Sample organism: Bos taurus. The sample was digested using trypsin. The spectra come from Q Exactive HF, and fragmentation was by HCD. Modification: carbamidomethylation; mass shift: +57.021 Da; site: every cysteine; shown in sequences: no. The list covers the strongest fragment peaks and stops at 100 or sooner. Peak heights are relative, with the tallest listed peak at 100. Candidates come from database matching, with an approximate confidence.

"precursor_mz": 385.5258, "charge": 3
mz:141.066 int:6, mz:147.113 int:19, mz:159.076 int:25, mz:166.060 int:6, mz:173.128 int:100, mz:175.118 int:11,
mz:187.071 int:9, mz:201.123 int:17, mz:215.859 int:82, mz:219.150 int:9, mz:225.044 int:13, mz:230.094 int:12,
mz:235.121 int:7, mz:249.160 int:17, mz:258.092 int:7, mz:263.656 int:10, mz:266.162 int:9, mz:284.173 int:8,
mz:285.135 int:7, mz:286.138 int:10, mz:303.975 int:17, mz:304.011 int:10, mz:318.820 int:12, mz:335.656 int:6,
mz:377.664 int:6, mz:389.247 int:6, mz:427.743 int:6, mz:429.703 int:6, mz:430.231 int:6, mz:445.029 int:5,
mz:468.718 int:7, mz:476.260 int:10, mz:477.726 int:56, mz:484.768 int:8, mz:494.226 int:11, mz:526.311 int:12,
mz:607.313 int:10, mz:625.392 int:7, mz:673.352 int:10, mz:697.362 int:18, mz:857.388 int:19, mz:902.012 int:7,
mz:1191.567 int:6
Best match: TVPCGNELHK
Probability: 99%
Close rivals: none found
Modified residues: only the fixed ones | Formula: C48H79N15O16S | Theoretical neutral mass: 1153.5550 Da | Error: +0.5 ppm | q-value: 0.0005 | Species: Bos taurus | Observed mass: 1153.556 Da | Order taken from the database: T1-V2, G5-N6, E7-L8
Peak labels:
- 147.113: y1
- 173.128: a2
- 201.123: b2
- 263.656: y4++
- 266.162: y2-H2O
- 284.173: y2
- 318.820: y8+++
- 468.718: y8-H2O++
- 477.726: y8++
- 697.362: y6
- 857.388: y7